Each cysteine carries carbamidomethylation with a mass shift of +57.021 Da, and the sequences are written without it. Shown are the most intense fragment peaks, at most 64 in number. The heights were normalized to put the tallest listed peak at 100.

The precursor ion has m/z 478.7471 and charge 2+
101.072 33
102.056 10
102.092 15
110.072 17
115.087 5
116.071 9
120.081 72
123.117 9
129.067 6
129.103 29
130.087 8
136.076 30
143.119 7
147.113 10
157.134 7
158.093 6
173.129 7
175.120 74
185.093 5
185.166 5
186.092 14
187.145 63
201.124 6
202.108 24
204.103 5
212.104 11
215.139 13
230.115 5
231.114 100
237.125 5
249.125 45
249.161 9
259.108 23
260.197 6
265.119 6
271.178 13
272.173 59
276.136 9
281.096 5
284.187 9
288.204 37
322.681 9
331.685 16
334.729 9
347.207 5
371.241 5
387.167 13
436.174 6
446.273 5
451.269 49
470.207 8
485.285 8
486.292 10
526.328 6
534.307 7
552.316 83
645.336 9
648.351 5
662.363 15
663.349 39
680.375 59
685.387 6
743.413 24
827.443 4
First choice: EFQTYIR
P(correct): 99%
Mods: none
Elemental formula: C44H65N11O13
Mass error: +3.5 ppm
Cleavages seen: 6 of 6
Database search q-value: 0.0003
Neutral mass: 955.480 Da
Residues the ladder does not order: none
Peaks accounted for: y1+ at 175.120, y2+ at 288.204, y3+ at 451.269, y4+ at 552.316, y5+ at 680.375, y6+ at 827.443, y1-NH3+ at 158.093, y2-NH3+ at 271.178, y4-H2O+ at 534.307, y5-H2O+ at 662.363, y5-NH3+ at 663.349, y5-H2O++ at 331.685, b2-H2O+ at 259.108, b3-H2O+ at 387.167, a1+ at 102.056, a2+ at 249.125, int QT-H2O at 212.104, int QT at 230.115, int TY-CO at 237.125, int TY at 265.119, int FQ at 276.136, imm Q at 101.072, imm F at 120.081, imm Y at 136.076

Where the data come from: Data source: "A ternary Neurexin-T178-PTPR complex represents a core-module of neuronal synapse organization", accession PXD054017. Species listed for the study: Mus musculus and Rattus norvegicus. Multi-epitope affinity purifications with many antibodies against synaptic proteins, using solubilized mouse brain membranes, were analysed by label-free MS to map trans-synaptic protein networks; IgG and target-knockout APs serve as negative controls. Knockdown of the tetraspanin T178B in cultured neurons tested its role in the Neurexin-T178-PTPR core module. Protease used: trypsin. MS/MS fragmentation: HCD.